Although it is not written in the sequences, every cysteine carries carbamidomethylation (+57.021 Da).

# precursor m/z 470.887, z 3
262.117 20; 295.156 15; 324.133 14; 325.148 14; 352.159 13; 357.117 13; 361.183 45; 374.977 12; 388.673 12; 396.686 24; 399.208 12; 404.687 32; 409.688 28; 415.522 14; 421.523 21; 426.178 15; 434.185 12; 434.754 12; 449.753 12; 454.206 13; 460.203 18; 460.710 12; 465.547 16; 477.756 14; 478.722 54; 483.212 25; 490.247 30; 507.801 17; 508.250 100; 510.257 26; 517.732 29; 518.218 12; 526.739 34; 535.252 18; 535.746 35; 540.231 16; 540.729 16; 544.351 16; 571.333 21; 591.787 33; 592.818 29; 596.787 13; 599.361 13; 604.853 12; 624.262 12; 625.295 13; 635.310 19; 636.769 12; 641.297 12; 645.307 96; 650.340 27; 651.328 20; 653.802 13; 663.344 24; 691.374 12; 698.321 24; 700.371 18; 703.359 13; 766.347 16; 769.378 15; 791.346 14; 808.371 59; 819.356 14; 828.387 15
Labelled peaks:
y3: 361.183
y4: 508.250
y5: 645.307
y6: 808.371
y6^2: 404.687
y8^2: 535.252
y9^2: 591.787
b6: 766.347
y4-H2O: 490.247
y6-NH3: 791.346
y8-NH3^2: 526.739
b3-NH3: 325.148
Leading candidate: NNLNFYHFGER
P(correct): 0.99
Calculated mass: 1409.6476 Da; Cleavages seen: 6 of 10; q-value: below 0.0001; Neutral mass: 1409.639 Da

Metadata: organism=Flavobacterium sp. F52. The sample: material: whole cells; medium: minimal A medium with glucose. Enzymatic digestion was performed using trypsin. For these measurements the instrument was Orbitrap Fusion.